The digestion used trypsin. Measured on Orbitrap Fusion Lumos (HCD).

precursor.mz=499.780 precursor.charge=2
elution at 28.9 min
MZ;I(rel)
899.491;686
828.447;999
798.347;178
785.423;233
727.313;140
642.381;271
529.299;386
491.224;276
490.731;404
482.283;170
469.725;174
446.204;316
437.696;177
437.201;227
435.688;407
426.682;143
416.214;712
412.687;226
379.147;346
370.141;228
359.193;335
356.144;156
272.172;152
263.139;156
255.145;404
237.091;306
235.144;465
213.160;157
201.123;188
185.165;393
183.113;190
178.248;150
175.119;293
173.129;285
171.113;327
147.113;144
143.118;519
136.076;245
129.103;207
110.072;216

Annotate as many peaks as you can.
147.113 -> y1 +K | 359.193 -> y3 +PD | 416.214 -> y4 +G | 529.299 -> y5 +L | 642.381 -> y6 +I | 828.447 -> y8 +GE | 899.491 -> y9 +A | 171.113 -> b2 +VA | 129.103 -> y1-H2O | 143.118 -> a2

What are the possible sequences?
  VAGEILGPDK 99%